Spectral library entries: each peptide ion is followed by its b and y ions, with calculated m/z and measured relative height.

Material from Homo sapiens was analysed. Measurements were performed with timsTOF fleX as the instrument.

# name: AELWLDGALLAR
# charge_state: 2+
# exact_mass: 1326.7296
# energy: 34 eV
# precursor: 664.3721
# MZ	Height	label
201.087	154	b2
314.171	136	b3
359.240	67	y3
472.324	82	y4
500.250	302	b4
543.361	341	y5
600.383	400	y6
613.334	131	b5
715.410	804	y7
728.361	85	b6
785.383	138	b7
828.494	999	y8
856.420	156	b8
1014.573	125	y9
1082.588	123	b10
1127.657	110	y10

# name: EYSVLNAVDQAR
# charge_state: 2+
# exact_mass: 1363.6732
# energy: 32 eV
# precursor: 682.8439
# MZ	Height	label
293.113	133	b2
380.145	686	b3
479.214	406	b4
489.242	300	y4
588.310	946	y5
592.298	413	b5
659.347	353	y6
773.390	659	y7
777.378	533	b7
886.474	999	y8
985.543	373	y9
991.473	493	b9
1072.575	193	y10
1235.638	460	y11

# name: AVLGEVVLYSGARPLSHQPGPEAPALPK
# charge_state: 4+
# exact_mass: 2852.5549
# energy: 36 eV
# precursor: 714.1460
# MZ	Height	label
244.166	910	y2
341.218	626	b4
470.261	544	b5
488.777	492	y10++
525.340	999	y5
569.329	708	b6
596.377	641	y6
664.852	813	y13++
668.398	373	b7
721.394	619	y14++
781.482	97	b8
822.472	477	y8
879.493	373	y9
912.000	686	y18++
939.515	835	b18++
955.516	679	y19++
976.546	708	y10
1037.047	745	y20++
1093.589	552	y21++
1143.124	500	y22++
1165.119	201	b23++
1192.658	581	y23++

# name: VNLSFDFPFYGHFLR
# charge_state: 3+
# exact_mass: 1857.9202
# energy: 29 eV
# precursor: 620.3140
# MZ	Height	label
214.119	388	b2
288.203	211	y2
327.203	177	b3
414.235	290	b4
435.271	249	y3
470.245	238	y7++
518.772	449	y8++
561.303	170	b5
572.330	271	y4
592.306	347	y9++
629.352	607	y5
649.819	460	y10++
676.330	200	b6
723.354	999	y11++
766.870	969	y12++
792.415	328	y6
823.398	388	b7
823.412	954	y13++
880.433	735	y14++
939.484	230	y7
1036.536	761	y8
1183.605	268	y9
1298.632	204	y10
1445.700	94	y11
1532.732	41	y12

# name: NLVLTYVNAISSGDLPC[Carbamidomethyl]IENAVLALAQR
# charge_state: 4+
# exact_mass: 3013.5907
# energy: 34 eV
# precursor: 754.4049
# MZ	Height	label
303.178	276	y2
327.203	336	b3
374.215	161	y3
440.287	999	b4
478.288	341	y9++
487.299	138	y4
541.334	304	b5
542.809	258	y10++
558.336	414	y5
671.420	718	y6
704.398	221	b6
727.893	580	y13++
770.488	101	y7
784.435	525	y14++
803.466	299	b7
841.525	309	y8
870.459	451	y16++
913.975	327	y17++
917.509	506	b8
955.568	285	y9
957.491	304	y18++
988.546	378	b9
1014.033	55	y19++
1049.552	309	y20++
1084.611	433	y10
1197.695	396	y11
1237.639	193	y23++
1447.743	106	b14
1454.778	207	y13
1560.827	110	b15